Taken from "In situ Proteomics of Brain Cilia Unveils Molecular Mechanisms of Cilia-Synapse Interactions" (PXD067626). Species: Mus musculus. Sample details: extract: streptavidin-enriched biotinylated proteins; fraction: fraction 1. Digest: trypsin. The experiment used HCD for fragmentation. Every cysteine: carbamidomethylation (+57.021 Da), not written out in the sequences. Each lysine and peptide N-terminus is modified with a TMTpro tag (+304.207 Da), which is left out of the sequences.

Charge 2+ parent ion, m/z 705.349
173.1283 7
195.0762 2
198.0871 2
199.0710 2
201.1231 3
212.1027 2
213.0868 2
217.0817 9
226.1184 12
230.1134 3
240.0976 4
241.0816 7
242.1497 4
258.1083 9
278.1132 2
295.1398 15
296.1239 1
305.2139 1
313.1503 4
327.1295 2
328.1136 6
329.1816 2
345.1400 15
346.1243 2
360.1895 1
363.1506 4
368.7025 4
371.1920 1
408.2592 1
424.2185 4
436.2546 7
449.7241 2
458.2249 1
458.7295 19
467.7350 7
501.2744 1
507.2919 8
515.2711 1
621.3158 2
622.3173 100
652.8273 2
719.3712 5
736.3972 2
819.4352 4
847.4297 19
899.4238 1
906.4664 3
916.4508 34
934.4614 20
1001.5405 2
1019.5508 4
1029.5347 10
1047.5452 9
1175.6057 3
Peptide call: MADPQSIQES, 99%
Mods: only the fixed ones
Elemental formula: C52[13C]7H97N13[15N]2O22S
Share of listed intensity explained: 81%
Bonds covered: 8 of 9
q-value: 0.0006
Specificity: one end was not made by the enzyme
Peak assignments: y3 = 363.1506; b1 = 436.2546; b2 = 507.2919; b3 = 622.3173; b4 = 719.3712; b5 = 847.4297; b6 = 934.4614; b7 = 1047.5452; b8 = 1175.6057; y2-H2O = 217.0817; y3-H2O = 345.1400; y3-NH3 = 346.1243; y4-H2O = 458.2249; b6-H2O = 916.4508; b7-H2O = 1029.5347; a1 = 408.2592; a5 = 819.4352; a6 = 906.4664; a7 = 1019.5508; int SI-CO = 173.1283; int SI = 201.1231; int DP = 213.0868; int PQ = 226.1184; int QE-CO = 230.1134; int QE-H2O = 240.0976; int IQ = 242.1497; int QE = 258.1083; int PQS-H2O = 295.1398; int PQS = 313.1503; int QSI = 329.1816; int IQE = 371.1920; tag ion = 305.2139